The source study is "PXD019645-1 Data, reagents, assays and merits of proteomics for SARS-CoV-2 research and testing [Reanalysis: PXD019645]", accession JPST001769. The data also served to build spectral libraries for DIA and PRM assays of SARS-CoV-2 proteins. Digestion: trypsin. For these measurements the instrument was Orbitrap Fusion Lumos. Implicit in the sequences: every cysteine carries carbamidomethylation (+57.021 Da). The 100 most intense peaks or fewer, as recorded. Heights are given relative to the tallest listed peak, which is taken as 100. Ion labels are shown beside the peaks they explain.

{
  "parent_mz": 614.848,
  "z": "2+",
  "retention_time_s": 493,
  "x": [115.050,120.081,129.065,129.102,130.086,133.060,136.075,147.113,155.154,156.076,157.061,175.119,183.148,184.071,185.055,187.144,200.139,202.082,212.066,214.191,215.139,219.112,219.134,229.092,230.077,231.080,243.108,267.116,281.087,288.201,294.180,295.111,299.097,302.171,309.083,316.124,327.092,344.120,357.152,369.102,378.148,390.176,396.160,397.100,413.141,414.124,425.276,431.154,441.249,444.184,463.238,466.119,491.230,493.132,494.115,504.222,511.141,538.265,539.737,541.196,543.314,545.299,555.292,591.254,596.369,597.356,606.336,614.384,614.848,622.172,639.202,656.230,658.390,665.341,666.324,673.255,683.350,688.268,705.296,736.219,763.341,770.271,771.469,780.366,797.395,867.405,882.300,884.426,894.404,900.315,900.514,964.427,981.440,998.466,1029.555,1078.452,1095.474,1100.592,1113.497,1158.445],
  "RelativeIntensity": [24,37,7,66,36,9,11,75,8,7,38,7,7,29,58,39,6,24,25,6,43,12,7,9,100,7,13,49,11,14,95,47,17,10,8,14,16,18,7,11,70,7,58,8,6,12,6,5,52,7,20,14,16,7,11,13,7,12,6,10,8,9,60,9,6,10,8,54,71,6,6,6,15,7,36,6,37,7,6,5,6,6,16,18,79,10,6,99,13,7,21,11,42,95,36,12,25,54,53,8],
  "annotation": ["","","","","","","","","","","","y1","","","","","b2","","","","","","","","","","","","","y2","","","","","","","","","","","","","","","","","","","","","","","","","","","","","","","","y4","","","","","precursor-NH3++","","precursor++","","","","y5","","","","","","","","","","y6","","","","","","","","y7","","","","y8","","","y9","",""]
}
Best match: KAEELLQELR
Confidence: fairly confident, 90%
Elemental formula: C53H93N15O18; Calculated monoisotopic mass: 1227.6823 Da; Matched intensity: 11%; Cleavages seen: 8 of 9; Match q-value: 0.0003; Neutral mass: 1227.681 Da; Order not shown by the fragments: Q7-E8